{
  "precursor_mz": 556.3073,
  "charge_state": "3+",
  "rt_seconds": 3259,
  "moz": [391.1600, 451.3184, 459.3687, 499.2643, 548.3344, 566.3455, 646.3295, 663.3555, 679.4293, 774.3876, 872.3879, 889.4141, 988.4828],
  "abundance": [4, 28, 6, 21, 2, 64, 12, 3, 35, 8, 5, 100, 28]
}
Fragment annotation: 451.3184: y1 | 566.3455: y2 | 679.4293: y3 | 499.2643: b4 | 646.3295: b5 | 774.3876: b6 | 889.4141: b7 | 988.4828: b8 | 548.3344: y2-H2O | 872.3879: b7-NH3 | 391.1600: internal DFQ
Matches:
1. RNLDFQDVLDK[TMTpro] | high
Modified residues: a TMTpro tag on K11
Elemental formula: C67[13C]7H120N18[15N]2O23
Theoretical neutral mass: 1665.9011 Da
Explained intensity: 97%
Cleavages seen: 7 of 10
Order not shown by the fragments: R1-D4

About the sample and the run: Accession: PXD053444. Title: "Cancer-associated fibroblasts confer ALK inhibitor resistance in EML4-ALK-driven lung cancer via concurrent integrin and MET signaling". The origin of the sample is Homo sapiens. Sample conditions: run type: fraction series; extract: whole proteome (no phospho-enrichment); tmt channels: vehicle (DMSO) or ALK inhibitor (AL1), monoculture or coculture with fibroblasts, 4 replicates each; fraction: 09. Peptides were produced with trypsin as the protease. Acquisition was done on Q Exactive.